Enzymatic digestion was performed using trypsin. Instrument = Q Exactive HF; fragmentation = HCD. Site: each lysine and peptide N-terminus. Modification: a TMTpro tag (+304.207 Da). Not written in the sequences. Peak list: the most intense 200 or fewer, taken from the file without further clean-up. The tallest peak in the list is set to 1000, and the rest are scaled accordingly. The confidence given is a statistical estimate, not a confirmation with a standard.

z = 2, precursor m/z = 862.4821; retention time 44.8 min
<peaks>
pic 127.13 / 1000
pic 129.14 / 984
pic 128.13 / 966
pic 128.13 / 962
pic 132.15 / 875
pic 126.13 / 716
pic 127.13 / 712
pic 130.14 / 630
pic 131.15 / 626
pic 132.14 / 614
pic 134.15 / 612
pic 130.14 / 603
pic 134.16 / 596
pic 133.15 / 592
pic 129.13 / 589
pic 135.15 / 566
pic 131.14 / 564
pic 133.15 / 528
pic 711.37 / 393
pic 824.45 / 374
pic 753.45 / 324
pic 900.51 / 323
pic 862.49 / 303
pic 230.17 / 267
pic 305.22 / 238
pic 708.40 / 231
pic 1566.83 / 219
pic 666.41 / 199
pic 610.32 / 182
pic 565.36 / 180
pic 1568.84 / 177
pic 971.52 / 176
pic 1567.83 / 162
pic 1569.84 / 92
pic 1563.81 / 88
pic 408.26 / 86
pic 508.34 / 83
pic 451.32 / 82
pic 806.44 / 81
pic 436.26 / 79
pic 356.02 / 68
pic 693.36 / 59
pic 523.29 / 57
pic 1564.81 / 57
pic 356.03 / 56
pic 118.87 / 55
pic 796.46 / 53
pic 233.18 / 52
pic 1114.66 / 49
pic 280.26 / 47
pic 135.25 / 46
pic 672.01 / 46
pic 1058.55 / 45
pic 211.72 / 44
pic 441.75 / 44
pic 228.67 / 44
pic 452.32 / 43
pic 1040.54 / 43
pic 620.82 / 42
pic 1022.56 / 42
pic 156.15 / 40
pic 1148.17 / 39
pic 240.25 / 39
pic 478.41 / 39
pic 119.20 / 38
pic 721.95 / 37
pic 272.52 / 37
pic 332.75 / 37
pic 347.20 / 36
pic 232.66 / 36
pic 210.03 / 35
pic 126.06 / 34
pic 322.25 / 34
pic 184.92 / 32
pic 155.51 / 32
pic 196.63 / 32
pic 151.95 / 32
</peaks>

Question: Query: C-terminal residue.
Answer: Lysine, i.e. K.

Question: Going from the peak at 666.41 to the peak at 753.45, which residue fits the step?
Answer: A residue mass of 87.03, that of serine (S), matches the observed gap of 87.04.

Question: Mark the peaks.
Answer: 451.32 [y1], 508.34 [y2], 565.36 [y3], 666.41 [y4], 753.45 [y5], 900.51 [y6], 436.26 [b1], 523.29 [b2], 610.32 [b3], 711.37 [b4], 824.45 [b5], 971.52 [b6], 1058.55 [b7], 693.36 [b4-H2O], 806.44 [b5-H2O], 1040.54 [b7-H2O], 408.26 [a1], 796.46 [a5], 862.49 [prec²⁺], 305.22 [whole tag], 126.13 [reporter], 127.13 [reporter], 127.13 [reporter], 128.13 [reporter], 128.13 [reporter], 129.13 [reporter], 129.14 [reporter], 130.14 [reporter], 130.14 [reporter], 131.14 [reporter], 131.15 [reporter], 132.14 [reporter], 132.15 [reporter], 133.15 [reporter], 133.15 [reporter], 134.15 [reporter], 134.16 [reporter], 135.15 [reporter], 452.32 [y1 13C]

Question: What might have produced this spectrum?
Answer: {"MSSTIFSTGGK": "99%"}